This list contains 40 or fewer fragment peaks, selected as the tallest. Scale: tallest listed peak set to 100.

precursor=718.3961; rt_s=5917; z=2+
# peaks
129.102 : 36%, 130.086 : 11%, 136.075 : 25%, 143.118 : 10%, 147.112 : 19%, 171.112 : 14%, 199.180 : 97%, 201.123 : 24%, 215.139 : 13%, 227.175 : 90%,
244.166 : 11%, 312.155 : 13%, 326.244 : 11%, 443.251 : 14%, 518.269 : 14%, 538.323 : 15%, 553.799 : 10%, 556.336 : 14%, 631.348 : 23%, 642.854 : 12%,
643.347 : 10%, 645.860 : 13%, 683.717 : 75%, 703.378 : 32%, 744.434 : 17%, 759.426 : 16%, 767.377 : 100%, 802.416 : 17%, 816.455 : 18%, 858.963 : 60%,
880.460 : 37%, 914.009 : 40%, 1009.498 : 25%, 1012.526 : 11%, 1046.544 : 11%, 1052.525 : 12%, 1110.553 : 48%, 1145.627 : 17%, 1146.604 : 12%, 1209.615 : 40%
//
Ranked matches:
- IIVTELPYM(+15.99)VNK (prob. 0.99)
Elemental formula: C66H110N14O19S
Monoisotopic mass: 1434.7792 Da
Backbone bonds with an ion: 6 of 11
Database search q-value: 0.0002
Assigned peaks: 129.102 = y1-H2O; 130.086 = y1-NH3; 136.075 = imm. Y; 147.112 = y1; 199.180 = a2; 201.123 = VT internal; 227.175 = b2; 326.244 = b3; 443.251 = IVTE internal; 538.323 = b5-H2O; 556.336 = b5; 703.378 = y6-CH4SO; 767.377 = y6; 880.460 = y7; 1009.498 = y8; 1110.553 = y9; 1145.627 = y10-CH4SO; 1209.615 = y10

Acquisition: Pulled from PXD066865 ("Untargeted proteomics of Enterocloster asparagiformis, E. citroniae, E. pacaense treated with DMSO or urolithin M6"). The sample: material: cell lysate; treatment: vehicle (DMSO); time: 4 h. The sample was digested using trypsin. MS instrument: Orbitrap Fusion.